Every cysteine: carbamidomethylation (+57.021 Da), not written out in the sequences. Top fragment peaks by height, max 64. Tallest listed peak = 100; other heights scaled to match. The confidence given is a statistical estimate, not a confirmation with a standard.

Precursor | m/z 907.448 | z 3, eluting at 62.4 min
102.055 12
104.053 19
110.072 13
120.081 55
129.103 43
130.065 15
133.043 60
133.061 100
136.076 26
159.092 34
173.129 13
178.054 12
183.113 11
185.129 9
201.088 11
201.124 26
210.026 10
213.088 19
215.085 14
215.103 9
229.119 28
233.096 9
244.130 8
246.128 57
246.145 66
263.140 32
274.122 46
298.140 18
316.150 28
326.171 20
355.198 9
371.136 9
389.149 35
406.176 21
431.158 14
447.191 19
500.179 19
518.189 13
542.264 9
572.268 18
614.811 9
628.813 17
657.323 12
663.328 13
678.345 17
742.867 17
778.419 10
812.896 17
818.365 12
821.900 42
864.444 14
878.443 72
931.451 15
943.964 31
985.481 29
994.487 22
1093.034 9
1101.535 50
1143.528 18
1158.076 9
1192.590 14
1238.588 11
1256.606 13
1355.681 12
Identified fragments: 133.061 y1, 878.443 b16^2, 246.145 y2, 133.043 imm C(cam), 1101.535 b20^2, 274.122 b5^2, 821.900 b15^2, 389.149 y3-17, 943.964 b17^2, 985.481 b18-18^2, 229.119 y2-17, 316.150 internal TVD, 201.124 internal TV, 994.487 b18^2, 406.176 y3, 326.171 internal DLP, 447.191 internal MTVD, 213.088 internal PD, 104.053 imm M, 572.268 b10^2, 298.140 internal TVD-18, 1143.528 b10, 628.813 b11^2, 678.345 b12^2, 812.896 b15-18^2, 742.867 b13^2, 931.451 b8, 215.085 internal MT-18, 173.129 internal TV-28, 1256.606 b11, 102.055 imm E, 818.365 b7, 1355.681 b12, 183.113 internal TV-18, 1158.076 b21^2, 233.096 internal MT, 215.103 internal VD, 244.130 b2
Proposed sequence: KDSTDRDLPDLVETGLMTVDLCIN
Match confidence: near certain
Modified residues: only the fixed ones | Formula: C113H190N30O43S2 | Theoretical neutral mass: 2719.3044 Da | Explained intensity: 67% | Bonds covered: 16 of 23 | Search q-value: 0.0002 | Measured neutral mass: 2719.322 Da

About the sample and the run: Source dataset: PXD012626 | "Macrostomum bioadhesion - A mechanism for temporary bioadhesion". The sample was obtained from Macrostomum lignano. Recorded for this sample: strain: DV1; material: tail tissue; extract: deglycosylated. Digestion was done with Lys-N. The measurements used Q Exactive as the mass spectrometer and HCD for fragmentation.